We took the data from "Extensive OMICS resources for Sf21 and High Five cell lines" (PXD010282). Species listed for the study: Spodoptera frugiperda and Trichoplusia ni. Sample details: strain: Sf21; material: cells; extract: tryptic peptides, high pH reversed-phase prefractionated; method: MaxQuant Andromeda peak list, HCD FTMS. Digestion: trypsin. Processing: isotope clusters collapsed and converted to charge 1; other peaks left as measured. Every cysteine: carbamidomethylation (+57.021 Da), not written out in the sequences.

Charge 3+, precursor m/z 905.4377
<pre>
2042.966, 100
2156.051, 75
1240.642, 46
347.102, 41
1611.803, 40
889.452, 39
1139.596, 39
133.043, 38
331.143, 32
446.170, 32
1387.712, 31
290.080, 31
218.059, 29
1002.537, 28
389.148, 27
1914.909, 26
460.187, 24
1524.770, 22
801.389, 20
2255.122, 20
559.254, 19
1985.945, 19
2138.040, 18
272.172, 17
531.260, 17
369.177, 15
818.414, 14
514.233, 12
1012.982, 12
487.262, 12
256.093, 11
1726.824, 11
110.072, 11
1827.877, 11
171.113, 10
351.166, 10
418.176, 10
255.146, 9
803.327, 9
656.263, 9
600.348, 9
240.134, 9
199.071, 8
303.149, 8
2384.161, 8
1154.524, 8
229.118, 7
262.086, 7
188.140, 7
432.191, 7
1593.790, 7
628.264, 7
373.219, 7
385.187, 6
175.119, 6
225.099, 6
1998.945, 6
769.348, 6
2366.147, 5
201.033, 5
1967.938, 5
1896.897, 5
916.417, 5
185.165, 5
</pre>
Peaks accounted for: [(175.119, "y1"), (272.172, "y2"), (373.219, "y3"), (487.262, "y4"), (600.348, "y5"), (818.414, "y6"), (889.452, "y7"), (1002.537, "y8"), (1139.596, "y9"), (1240.642, "y10"), (1387.712, "y11"), (1524.770, "y12"), (1611.803, "y13"), (1726.824, "y14"), (1827.877, "y15"), (1914.909, "y16"), (1985.945, "y17"), (2042.966, "y18"), (2156.051, "y19"), (2255.122, "y20"), (2384.161, "y21"), (171.113, "b2"), (331.143, "b3"), (460.187, "b4"), (559.254, "b5"), (1896.897, "b18"), (255.146, "y2-NH3"), (801.389, "y6-NH3"), (1593.790, "y13-H2O"), (1967.938, "y17-H2O"), (1012.982, "y18-H2O^2"), (2138.040, "y19-H2O"), (2366.147, "y21-H2O"), (303.149, "a3"), (432.191, "a4"), (531.260, "a5"), (218.059, "GC internal"), (225.099, "SH internal"), (229.118, "EV internal"), (262.086, "CE-CO internal"), (290.080, "CE internal"), (347.102, "GCE internal"), (389.148, "CEV internal"), (446.170, "GCEV internal"), (110.072, "Imm-H"), (133.043, "Imm-C(cam)")]
Possible identities: {"IGCEVIGASTDSHFTHLAW[Dioxidation]INTPR": "90%"}
Modifications: dioxidation on W19
Chemical formula: C118H180N34O38S
Calculated mass: 2713.2918 Da
Mass error: -0.2 ppm
Explained intensity: 87%
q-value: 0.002
Stretches of unproven order: I1-G2